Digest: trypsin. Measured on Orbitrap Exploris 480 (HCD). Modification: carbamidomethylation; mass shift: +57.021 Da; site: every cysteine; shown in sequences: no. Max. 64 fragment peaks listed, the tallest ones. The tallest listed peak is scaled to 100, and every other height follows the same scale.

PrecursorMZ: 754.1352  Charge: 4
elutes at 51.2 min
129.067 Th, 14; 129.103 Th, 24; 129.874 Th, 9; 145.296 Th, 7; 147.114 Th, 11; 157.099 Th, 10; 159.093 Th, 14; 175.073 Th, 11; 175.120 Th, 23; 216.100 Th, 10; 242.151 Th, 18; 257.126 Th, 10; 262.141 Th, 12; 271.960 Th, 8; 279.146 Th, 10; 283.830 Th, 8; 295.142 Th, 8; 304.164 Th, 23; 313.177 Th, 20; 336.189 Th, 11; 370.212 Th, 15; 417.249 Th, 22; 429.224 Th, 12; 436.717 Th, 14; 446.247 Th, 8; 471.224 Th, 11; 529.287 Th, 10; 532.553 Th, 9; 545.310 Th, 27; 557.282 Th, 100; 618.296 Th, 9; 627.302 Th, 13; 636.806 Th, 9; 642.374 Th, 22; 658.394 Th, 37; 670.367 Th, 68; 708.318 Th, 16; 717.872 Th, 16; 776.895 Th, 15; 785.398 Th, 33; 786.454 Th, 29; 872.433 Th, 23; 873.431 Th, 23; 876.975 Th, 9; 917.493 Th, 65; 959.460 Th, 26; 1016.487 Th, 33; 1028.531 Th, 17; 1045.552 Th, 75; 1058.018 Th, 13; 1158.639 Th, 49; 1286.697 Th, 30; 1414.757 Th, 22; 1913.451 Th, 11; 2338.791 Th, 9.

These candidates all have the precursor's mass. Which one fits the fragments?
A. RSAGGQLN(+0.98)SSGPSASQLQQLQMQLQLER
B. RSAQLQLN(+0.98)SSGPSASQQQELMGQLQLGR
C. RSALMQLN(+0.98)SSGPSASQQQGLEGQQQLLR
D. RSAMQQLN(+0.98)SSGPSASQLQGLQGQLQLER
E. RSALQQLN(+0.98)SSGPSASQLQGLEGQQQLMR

Select A (RSAGGQLN(+0.98)SSGPSASQLQQLQMQLQLER).

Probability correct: 99%
Matched peaks: 175.120 = y1 | 304.164 = y2 | 417.249 = y3 | 545.310 = y4 | 658.394 = y5 | 786.454 = y6 | 917.493 = y7 | 1045.552 = y8 | 1158.639 = y9 | 1286.697 = y10 | 1414.757 = y11 | 429.224 = b5 | 557.282 = b6 | 279.146 = b6++ | 670.367 = b7 | 785.398 = b8 | 872.433 = b9 | 436.717 = b9++ | 959.460 = b10 | 1016.487 = b11 | 1028.531 = y8-NH3 | 471.224 = b10-H2O++ | 627.302 = b14-H2O++ | 529.287 = a6 | 642.374 = a7 | 129.067 = int. AG | 175.073 = int. SS | 216.100 = int. SQ | 242.151 = int. QL | 257.126 = int. QQ | 370.212 = int. QLQ | 873.431 = b9 iso1